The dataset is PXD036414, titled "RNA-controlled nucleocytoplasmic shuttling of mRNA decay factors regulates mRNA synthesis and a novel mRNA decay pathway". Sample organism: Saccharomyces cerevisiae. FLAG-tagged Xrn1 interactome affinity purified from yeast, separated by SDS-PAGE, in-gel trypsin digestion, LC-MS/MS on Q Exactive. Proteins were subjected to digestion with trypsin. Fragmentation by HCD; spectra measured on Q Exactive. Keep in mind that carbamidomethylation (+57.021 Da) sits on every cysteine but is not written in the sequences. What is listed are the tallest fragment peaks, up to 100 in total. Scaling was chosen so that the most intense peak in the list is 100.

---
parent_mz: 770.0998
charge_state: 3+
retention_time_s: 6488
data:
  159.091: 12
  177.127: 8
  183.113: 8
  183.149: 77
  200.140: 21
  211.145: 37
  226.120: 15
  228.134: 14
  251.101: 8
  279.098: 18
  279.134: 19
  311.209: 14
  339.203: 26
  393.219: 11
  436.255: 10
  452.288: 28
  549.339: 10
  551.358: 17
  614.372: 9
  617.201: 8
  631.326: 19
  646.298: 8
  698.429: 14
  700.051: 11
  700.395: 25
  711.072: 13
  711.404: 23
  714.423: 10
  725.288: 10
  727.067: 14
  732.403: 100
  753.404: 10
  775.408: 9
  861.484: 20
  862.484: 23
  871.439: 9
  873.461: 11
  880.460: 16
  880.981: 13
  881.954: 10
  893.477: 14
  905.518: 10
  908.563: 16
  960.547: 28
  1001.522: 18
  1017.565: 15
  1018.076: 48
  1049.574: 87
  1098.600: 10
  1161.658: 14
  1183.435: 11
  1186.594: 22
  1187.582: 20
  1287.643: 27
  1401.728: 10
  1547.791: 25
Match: LPPGAILVFLTGQQEITHM[Oxidation]VK (high)
Mods: oxidation on M19
Calculated mass: 2307.2661 Da
Species: Saccharomyces cerevisiae
Assigned peaks:
* 183.149 = a(2)
* 211.145 = b(2)
* 226.120 = int PGA
* 339.203 = int PGAI
* 393.219 = y(3)
* 436.255 = b(5)
* 452.288 = int PGAIL
* 549.339 = b(6)
* 551.358 = int PGAILV
* 631.326 = y(5)
* 700.051 = y(19) 3+
* 732.403 = y(20) 3+
* 873.461 = y(7)
* 908.563 = b(9)
* 1001.522 = y(8)
* 1049.574 = y(19) 2+
* 1186.594 = y(10)
* 1287.643 = y(11)
* 1547.791 = y(13)